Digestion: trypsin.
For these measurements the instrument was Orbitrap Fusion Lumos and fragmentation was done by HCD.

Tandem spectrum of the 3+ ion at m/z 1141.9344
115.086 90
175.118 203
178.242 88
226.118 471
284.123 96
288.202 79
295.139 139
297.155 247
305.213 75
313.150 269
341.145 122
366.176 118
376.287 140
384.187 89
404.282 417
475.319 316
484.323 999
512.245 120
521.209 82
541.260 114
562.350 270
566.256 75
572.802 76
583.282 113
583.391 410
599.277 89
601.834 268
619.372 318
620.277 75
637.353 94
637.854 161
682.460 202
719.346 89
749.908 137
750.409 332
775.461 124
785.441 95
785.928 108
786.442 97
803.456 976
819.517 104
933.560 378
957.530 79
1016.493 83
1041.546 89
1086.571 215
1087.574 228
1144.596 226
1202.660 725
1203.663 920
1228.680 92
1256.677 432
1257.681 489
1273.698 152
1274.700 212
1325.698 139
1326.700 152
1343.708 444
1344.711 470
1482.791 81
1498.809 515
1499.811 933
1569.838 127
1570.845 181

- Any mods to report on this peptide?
  Reportable modification: yes; a TMTpro tag on the N-terminus.

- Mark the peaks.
  484.323 y4; 803.456 b6; 1499.811 y14 13C; 1203.663 y11 13C; 1202.660 y11; 1498.809 y14; 1257.681 b11 13C; 226.118 int PQ; 1344.711 b12 13C; 1343.708 b12; 1256.677 b11; 404.282 b1; 583.391 y5; 933.560 y8; 619.372 b4; 475.319 b2; 562.350 b3; 313.150 int SPQ; 601.834 y11^2; 297.155 int QAP; 1087.574 b9 13C; 1086.571 b9; 1274.700 y12 13C; 175.118 y1; 682.460 y6; 1570.845 y15 13C; 1273.698 y12; 1326.700 b12-18 13C; 376.287 a1; 1325.698 b12-18; 295.139 int SPQ-18; 749.908 y14^2; 1569.838 y15; 775.461 a6; 341.145 int PGEG; 512.245 int PQSAQ; 541.260 int PGEGIS; 583.282 int PQSAQA; 819.517 y7; 284.123 int PGE; 637.353 y12^2; 1228.680 a11; 384.187 int PQSA; 521.209 int PGDNH; 288.202 y2; 957.530 b8; 305.213 intact tag; 620.277 int PGDNHV; 566.256 int PQAPGD

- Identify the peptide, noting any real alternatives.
  (tmtpro)-VASGPSPGEGISPQSAQAPQAPGDNHVVPVLR [secure, 99%]

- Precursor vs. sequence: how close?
  From the calculated m/z, 1141.9362, an error of -1.6 ppm follows.

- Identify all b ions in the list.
  b1, b2, b3, b4, b6, b8, b9, b11 and b12.